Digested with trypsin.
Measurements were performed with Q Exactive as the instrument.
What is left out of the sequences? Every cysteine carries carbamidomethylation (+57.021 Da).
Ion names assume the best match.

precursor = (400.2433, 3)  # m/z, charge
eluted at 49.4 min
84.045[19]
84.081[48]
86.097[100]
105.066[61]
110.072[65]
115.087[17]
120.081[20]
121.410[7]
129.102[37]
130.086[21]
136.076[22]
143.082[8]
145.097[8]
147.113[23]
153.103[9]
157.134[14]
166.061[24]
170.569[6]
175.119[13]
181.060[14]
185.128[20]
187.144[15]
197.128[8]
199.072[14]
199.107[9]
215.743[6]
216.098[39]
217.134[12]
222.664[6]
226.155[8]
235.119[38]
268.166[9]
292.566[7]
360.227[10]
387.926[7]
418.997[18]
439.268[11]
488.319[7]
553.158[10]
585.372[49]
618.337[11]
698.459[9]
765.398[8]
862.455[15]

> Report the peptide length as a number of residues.
Number of residues: 12.

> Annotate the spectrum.
y1 = 147.113; y4 = 360.227; y5 = 488.319; y6 = 585.372; y7 = 698.459; b2 = 216.098; y1-H2O = 129.102; y1-NH3 = 130.086; b2-NH3 = 199.072; internal-PKGGV = 439.268; imm Q-NH3 = 84.045; imm K-NH3 = 84.081; imm L/I = 86.097

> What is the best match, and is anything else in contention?
* SQLATIPKGGVK, confident, 99%

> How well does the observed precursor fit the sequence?
Calc. m/z 400.2433, error 0.0 ppm.

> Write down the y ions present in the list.
y1, y4, y5, y6 and y7.